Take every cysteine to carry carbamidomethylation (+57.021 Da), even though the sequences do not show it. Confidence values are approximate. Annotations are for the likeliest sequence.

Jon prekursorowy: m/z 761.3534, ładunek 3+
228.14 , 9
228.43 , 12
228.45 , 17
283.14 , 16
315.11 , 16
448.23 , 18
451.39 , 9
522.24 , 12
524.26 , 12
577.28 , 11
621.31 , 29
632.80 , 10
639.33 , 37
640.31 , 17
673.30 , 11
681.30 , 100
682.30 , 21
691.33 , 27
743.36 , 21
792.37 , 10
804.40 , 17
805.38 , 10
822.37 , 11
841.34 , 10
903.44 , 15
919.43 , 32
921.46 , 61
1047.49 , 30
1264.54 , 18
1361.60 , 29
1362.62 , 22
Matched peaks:
448.23 → y3
577.28 → y4
691.33 → y5
804.40 → y6
919.43 → y7
1047.49 → y8
1264.54 → y10
1361.60 → y11
681.30 → y11^2
822.37 → y14^2
639.33 → b6
921.46 → b9
673.30 → y5-H2O
522.24 → b5-H2O
621.31 → b6-H2O
903.44 → b9-H2O
228.14 → int. IN
283.14 → int. PGQ
315.11 → int. PGC
Top candidate: PGFHTVPGQPGCQDINECLR (highly likely)
Mods: only the fixed ones
Formula: C96H148N30O31S2
Calculated mass: 2281.0368 Da
Precursor error: +0.7 ppm
Share of listed intensity explained: 75%
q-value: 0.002
Source protein: Prolow-density lipoprotein receptor-related protein 1 (Lrp1, G3V928)
Position in protein: 3812-3831
Neutral mass: 2281.038 Da
Order not shown by the fragments: P1-V6, P7-Q9, G11-C12, C18-R20

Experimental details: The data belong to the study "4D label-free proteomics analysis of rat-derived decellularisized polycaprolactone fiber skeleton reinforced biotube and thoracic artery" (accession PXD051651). The sample comes from Rattus norvegicus. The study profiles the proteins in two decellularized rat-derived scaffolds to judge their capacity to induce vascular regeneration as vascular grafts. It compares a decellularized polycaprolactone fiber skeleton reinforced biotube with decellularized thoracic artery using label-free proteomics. The sample: material: decellularized polycaprolactone fiber reinforced biotube. The proteins were cleaved with trypsin. The mass spectrometer used was Orbitrap Fusion, with HCD as the fragmentation method.